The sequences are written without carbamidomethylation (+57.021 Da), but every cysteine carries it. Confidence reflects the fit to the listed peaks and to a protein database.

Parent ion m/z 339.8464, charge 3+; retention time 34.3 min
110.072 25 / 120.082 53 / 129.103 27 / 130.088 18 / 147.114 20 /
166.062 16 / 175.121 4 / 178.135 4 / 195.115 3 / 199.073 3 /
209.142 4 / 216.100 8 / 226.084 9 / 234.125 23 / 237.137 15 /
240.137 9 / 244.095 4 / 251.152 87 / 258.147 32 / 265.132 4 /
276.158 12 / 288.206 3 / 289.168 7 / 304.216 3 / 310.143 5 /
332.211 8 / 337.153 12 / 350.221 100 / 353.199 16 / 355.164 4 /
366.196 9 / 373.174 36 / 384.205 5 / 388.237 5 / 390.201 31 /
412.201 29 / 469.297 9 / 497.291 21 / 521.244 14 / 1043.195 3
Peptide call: IHVFMNEK
Conf.: 99%
Mods: none
Formula: C46H72N12O12S
Calculated monoisotopic mass: 1016.5113 Da
Matched intensity: 77%
Protein: WD repeat-containing protein 76 (WDR76, Q9H967)
Position in protein: 617-624
Organism: Homo sapiens
Residues whose order the peaks leave open: I1-H2
Assignments: y1 147.11, y2 276.16, y3 390.20, y4 521.24, b2 251.15, b3 350.22, b4 497.29, y1-18 129.10, y1-17 130.09, y2-18 258.15, y3-17 373.17, b3-18 332.21, a4 469.30, int. HV-28 209.14, int. NE-28 216.10, int. NE-18 226.08, int. HV 237.14, int. NE 244.10, int. HVF 384.21, Imm-H 110.07, Imm-F 120.08

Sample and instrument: Taxon: Homo sapiens. Enzyme: trypsin. The technique used to fragment the peptides was HCD.